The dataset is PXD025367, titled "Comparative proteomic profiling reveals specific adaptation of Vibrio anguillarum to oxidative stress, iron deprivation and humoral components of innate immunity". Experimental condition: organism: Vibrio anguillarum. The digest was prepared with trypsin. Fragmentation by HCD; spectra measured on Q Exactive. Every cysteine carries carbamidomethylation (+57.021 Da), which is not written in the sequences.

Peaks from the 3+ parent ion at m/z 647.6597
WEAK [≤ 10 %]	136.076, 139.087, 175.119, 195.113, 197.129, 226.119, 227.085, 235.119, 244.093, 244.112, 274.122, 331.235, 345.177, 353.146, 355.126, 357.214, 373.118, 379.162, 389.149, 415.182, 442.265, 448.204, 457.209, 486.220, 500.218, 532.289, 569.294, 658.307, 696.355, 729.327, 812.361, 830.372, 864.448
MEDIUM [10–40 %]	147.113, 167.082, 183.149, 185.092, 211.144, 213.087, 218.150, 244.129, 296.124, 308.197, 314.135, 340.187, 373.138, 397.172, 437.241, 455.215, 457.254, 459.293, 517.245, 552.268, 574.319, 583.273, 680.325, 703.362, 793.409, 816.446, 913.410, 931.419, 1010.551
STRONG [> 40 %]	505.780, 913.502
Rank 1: KDLCPDTTPPIEDQIAK [99%]
Elemental formula: C83H137N21O30S
Calculated mass: 1939.9561 Da
Backbone bonds with an ion: 14 of 16
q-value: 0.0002
Precursor neutral mass: 1939.957 Da
Stretches of unproven order: K1-D2, P5-D6
What each peak is: 147.113 [y1], 183.149 [int. PI-CO], 185.092 [int. PD-CO], 195.113 [int. PP], 211.144 [int. PI], 213.087 [int. PD], 218.150 [y2], 226.119 [b2-H2O], 244.093 [int. DQ], 244.129 [b2], 274.122 [int. LC], 296.124 [int. PDT-H2O], 308.197 [int. PPI], 314.135 [int. PDT], 331.235 [y3], 340.187 [b3-NH3], 355.126 [int. EDQ-H2O], 357.214 [b3], 373.118 [int. CPD], 373.138 [int. EDQ], 389.149 [int. DLC], 415.182 [int. PDTT], 437.241 [int. PPIE], 442.265 [y4-NH3], 455.215 [int. PIED], 457.209 [b8-H2O++], 457.254 [y8++], 459.293 [y4], 486.220 [int. IEDQ], 500.218 [b4-NH3], 505.780 [y9++], 517.245 [b4], 552.268 [int. PPIED], 574.319 [y5], 583.273 [int. PIEDQ], 680.325 [int. PPIEDQ], 696.355 [int. PIEDQI], 703.362 [y6], 729.327 [b6], 812.361 [b7-H2O], 816.446 [y7], 830.372 [b7], 913.410 [b8-H2O], 913.502 [y8], 931.419 [b8], 1010.551 [y9]